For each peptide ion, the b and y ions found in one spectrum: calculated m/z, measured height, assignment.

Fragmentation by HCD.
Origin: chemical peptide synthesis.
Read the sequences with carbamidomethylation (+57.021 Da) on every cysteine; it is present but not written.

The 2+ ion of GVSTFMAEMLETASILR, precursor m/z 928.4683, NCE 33
157.097;269 (b2)
175.119;340 (y1)
244.129;53 (b3)
288.203;107 (y2)
401.287;50 (y3)
488.319;192 (y4)
559.356;117 (y5)
660.404;353 (y6)
789.446;418 (y7)
902.531;538 (y8)
1033.571;608 (y9)
1162.614;593 (y10)
1233.651;1000 (y11)
1364.691;683 (y12)
1511.760;262 (y13)

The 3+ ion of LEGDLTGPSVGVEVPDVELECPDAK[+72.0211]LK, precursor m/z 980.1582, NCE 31
147.113;375 (y1)
243.134;144 (b2)
260.197;228 (y2)
300.155;22 (b3)
372.219;62 (y6(2+))
415.182;146 (b4)
460.313;281 (y3)
528.266;105 (b5)
531.350;241 (y4)
629.314;131 (b6)
646.377;123 (y5)
686.336;116 (b7)
743.430;1000 (y6)
783.388;4 (b8)
870.420;49 (b9)
903.460;12 (y7)
969.489;166 (b10)
1026.510;180 (b11)
1125.579;81 (b12)
1127.070;3 (y20(2+))
1206.104;12 (y22(2+))
1254.621;355 (b13)
1320.160;4 (y24(2+))
1353.690;319 (b14)
1565.769;31 (b16)

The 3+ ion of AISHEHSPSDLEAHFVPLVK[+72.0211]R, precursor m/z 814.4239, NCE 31
175.119;875 (y1)
185.128;102 (b2)
342.724;17 (y5(2+))
409.219;211 (b4)
474.303;50 (y3)
531.236;110 (b10(2+))
534.322;341 (y8(2+))
538.262;196 (b5)
587.778;58 (b11(2+))
652.299;217 (b12(2+))
675.321;152 (b6)
684.440;1000 (y5)
687.818;218 (b13(2+))
690.904;67 (y11(2+))
756.347;276 (b14(2+))
762.353;272 (b7)
783.509;691 (y6)
791.933;54 (y13(2+))
829.882;174 (b15(2+))
840.459;160 (y14(2+))
859.406;11 (b8)
879.416;171 (b16(2+))
883.975;115 (y15(2+))
930.577;461 (y7)
946.438;36 (b9)
952.505;193 (y16(2+))
1017.026;34 (y17(2+))
1061.465;85 (b10)
1067.636;244 (y8)
1085.556;74 (y18(2+))
1129.072;155 (y19(2+))
1138.673;100 (y9)
1174.549;43 (b11)
1267.716;75 (y10)
1303.591;89 (b12)
1374.628;137 (b13)
1380.800;9 (y11)
1679.911;20 (y14)
1766.944;52 (y15)

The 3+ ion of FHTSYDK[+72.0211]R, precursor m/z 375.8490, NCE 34
175.119;398 (y1)
188.121;14 (y2(2+))
245.635;7 (y3(2+))
285.135;610 (b2)
327.166;9 (y4(2+))
375.235;1000 (y2)
376.156;8 (b6(2+))
386.182;142 (b3)
473.214;30 (b4)
490.262;390 (y3)
653.325;26 (y4)

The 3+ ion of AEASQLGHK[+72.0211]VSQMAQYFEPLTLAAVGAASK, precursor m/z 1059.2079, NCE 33
147.113;54 (y1)
201.087;138 (b2)
234.145;74 (y2)
272.124;86 (b3)
302.177;15 (y7(2+))
305.182;85 (y3)
376.219;49 (y4)
433.241;314 (y5)
487.215;24 (b5)
497.751;39 (b9(2+))
532.309;253 (y6)
547.285;110 (b10(2+))
549.830;77 (y12(2+))
590.801;56 (b11(2+))
600.299;48 (b6)
603.346;288 (y7)
654.831;158 (b12(2+))
674.383;316 (y8)
720.351;137 (b13(2+))
755.870;89 (b14(2+))
787.467;167 (y9)
794.379;118 (b8)
819.899;70 (b15(2+))
888.515;253 (y10)
901.431;85 (b16(2+))
994.495;293 (b9)
1001.599;66 (y11)
1039.486;54 (b18(2+))
1091.564;26 (y21(2+))
1093.564;541 (b10)
1098.652;1000 (y12)
1180.596;142 (b11)
1227.694;281 (y13)
1308.654;184 (b12)
1374.763;323 (y14)
1439.695;153 (b13)
1510.732;174 (b14)
1537.826;139 (y15)
1638.790;101 (b15)
1665.885;49 (y16)
1736.922;22 (y17)

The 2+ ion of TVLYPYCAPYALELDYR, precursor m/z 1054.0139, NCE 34
175.119;267 (y1)
201.123;1000 (b2)
314.207;491 (b3)
338.182;685 (y2)
566.293;88 (y4)
695.336;52 (y5)
879.457;69 (y7)
1042.520;59 (y8)
1139.573;586 (y9)
1210.610;197 (y10)
1299.608;236 (b11)
1370.641;204 (y11)
1533.704;537 (y12)
1630.757;738 (y13)
1793.820;84 (y14)

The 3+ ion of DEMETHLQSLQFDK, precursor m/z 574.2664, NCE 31
147.113;1000 (y1)
245.077;933 (b2)
262.140;402 (y2)
409.208;409 (y3)
428.679;17 (b7(2+))
433.224;38 (y7(2+))
492.708;80 (b8(2+))
536.224;72 (b9(2+))
537.267;189 (y4)
558.296;368 (y9(2+))
608.820;208 (y10(2+))
650.351;69 (y5)
673.341;304 (y11(2+))
730.330;10 (b12(2+))
737.383;247 (y6)
738.861;808 (y12(2+))
856.351;13 (b7)
865.441;359 (y7)
978.525;385 (y8)
984.409;7 (b8)
1115.584;75 (y9)
1216.632;33 (y10)

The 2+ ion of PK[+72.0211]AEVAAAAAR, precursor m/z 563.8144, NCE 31
175.119;239 (y1)
246.156;24 (y2)
298.176;615 (b2)
315.190;31 (y7(2+))
334.684;6 (b6(2+))
369.213;194 (b3)
388.230;72 (y4)
405.721;38 (b8(2+))
441.240;25 (b9(2+))
459.267;107 (y5)
498.256;193 (b4)
515.288;31 (y10(2+))
530.305;261 (y6)
597.324;44 (b5)
629.373;249 (y7)
668.361;10 (b6)
739.398;26 (b7)
758.416;340 (y8)
810.436;9 (b8)
829.453;1000 (y9)
952.510;6 (b10)
1029.569;302 (y10)

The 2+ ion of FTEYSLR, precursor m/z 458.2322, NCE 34
175.119;172 (y1)
249.123;79 (b2)
288.203;9 (y2)
334.174;17 (y5(2+))
375.235;312 (y3)
667.341;1000 (y5)

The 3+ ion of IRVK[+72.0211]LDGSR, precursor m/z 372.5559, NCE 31
160.090;26 (y3(2+))
175.119;562 (y1)
262.151;85 (y2)
270.192;196 (b2)
274.145;29 (y5(2+))
285.192;300 (b4(2+))
319.172;1000 (y3)
369.261;193 (b3)
374.203;91 (y6(2+))
434.199;990 (y4)
501.788;181 (y8(2+))
547.283;395 (y5)
569.377;829 (b4)
682.461;100 (b5)
747.400;12 (y6)
846.468;4 (y7)
854.509;11 (b7)

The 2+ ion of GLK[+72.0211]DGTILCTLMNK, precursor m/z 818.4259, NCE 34
147.113;573 (y1)
171.113;375 (b2)
261.156;963 (y2)
371.229;1000 (b3)
392.196;918 (y3)
486.256;176 (b4)
505.280;623 (y4)
606.328;691 (y5)
644.325;85 (b6)
789.915;157 (y13(2+))
1150.596;308 (y10)

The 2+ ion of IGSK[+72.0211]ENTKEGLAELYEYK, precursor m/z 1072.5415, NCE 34
147.113;1000 (y1)
171.113;216 (b2)
258.145;382 (b3)
602.282;391 (y4)
715.362;481 (b13(2+))
715.366;481 (y5)
844.409;276 (y6)
1116.553;630 (b10)
1229.637;337 (b11)
1300.674;735 (b12)
1429.717;715 (b13)
1542.801;568 (b14)